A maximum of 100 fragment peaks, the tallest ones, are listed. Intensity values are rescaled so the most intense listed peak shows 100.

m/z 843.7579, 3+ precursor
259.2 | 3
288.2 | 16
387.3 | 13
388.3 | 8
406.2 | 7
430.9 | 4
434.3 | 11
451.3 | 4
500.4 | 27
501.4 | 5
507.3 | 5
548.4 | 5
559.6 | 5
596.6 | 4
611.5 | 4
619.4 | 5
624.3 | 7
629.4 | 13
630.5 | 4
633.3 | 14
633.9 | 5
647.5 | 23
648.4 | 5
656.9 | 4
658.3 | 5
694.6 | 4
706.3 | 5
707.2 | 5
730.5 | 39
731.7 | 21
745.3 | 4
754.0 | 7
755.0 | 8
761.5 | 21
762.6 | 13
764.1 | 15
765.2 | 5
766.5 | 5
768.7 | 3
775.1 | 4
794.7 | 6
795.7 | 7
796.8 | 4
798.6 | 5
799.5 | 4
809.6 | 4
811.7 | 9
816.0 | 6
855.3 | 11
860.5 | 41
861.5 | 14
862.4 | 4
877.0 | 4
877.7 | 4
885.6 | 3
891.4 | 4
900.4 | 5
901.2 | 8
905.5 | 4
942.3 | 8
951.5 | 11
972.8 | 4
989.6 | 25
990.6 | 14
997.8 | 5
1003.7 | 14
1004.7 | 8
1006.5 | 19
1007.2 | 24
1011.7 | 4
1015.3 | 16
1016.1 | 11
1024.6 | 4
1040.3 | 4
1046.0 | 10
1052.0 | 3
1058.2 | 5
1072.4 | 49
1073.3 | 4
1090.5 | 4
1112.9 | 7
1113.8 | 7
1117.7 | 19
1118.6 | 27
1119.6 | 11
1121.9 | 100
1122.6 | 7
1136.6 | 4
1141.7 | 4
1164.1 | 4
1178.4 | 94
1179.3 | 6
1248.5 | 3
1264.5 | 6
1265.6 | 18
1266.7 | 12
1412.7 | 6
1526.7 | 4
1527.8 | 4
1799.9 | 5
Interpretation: [iTRAQ8plex]-ENVNVEEM[Oxidation]FNC[Carbamidomethyl]ITELVLR
Est. probability: 99%
Mods: an iTRAQ 8-plex tag on the N-terminus, oxidation on M8 and carbamidomethylation on C11 | Formula: C101[13C]7H177N28[15N]O36S2 | Error: -1.5 ppm | Bond coverage: 16 of 17 | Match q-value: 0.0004 | Source protein: Ras-related protein Rab-35 (Rab35, Q5U316) | Protein positions: 153-170 | Stretches of unproven order: C11-I12
Fragment annotation: y2 288.2; y3 387.3; y4 500.4; y5 629.4; y6 730.5; y8 1003.7; y9 1117.7; y9++ 559.6; b1 434.3; b2 548.4; b3 647.5; b4 761.5; b5 860.5; b6 989.6; b7 1118.6; b8 1265.6; b9 1412.7; b10 1526.7; b10++ 764.1; b12 1799.9; b14++ 1015.3; b15++ 1072.4; b16++ 1121.9; b17++ 1178.4; y5-H2O 611.5; b14-H2O++ 1006.5; a3 619.4; y10++ or b8++ 633.3; y4 isotope 501.4; y5 isotope 630.5; b3 isotope 648.4; y6 isotope 731.7; b4 isotope 762.6; b5 isotope 861.5; b6 isotope 990.6; y8 isotope 1004.7; b7 isotope 1119.6; b8 isotope 1266.7; b10 isotope 1527.8

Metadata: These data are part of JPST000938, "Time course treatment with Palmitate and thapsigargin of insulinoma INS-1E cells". The sample was obtained from Rattus rattus. Sample details: material: INS-1E insulinoma cells; strain: INS-1E. Proteins were subjected to digestion with trypsin. MS2 spectra: CID, acquired on LTQ Orbitrap Velos. Low-resolution MS/MS; allow 0.5 m/z on fragment masses.